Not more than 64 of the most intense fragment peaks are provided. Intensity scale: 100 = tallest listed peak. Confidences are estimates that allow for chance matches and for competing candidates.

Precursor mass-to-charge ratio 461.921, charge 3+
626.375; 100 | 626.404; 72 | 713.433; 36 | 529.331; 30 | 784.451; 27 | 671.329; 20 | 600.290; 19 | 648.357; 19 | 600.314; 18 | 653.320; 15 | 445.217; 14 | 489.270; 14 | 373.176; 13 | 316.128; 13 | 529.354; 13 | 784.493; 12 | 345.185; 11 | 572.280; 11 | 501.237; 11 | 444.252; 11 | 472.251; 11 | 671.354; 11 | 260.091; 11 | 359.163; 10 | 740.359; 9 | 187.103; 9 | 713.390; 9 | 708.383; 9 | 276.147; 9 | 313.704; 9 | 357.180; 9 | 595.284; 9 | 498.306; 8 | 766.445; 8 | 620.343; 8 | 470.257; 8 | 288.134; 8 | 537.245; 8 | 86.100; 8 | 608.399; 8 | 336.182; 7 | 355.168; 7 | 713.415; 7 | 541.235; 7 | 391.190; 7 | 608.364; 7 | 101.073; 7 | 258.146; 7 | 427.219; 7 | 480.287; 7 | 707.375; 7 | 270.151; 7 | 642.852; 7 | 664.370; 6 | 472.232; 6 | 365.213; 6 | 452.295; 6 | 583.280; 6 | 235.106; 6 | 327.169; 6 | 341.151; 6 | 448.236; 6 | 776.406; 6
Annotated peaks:
y5: 529.33
y6 +P: 626.38
y7 +S: 713.42
y8 +A: 784.45
y13++: 642.85
b2 +VS: 187.10
b4 +DG: 359.16
b5 +L: 472.23
b6 +Q: 600.29
b7 +A: 671.33
y6-H2O: 608.36
y8-H2O: 766.45
y9-NH3++: 448.24
b4-H2O: 341.15
b6-NH3: 583.28
b7-H2O: 653.32
b8-H2O: 740.36
Peptide call: VSDGLQASPPATLK - 0.99
Modifications: none
Cleavages seen: 8 of 13
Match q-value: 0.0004
Protein's organism: Homo sapiens
Precursor neutral mass: 1382.741 Da
Order not shown by the fragments: D3-G4, P10-K14

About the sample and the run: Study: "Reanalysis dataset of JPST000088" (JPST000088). Species: Homo sapiens. Digest: trypsin. Tandem mass spectra were obtained on TripleTOF 5600.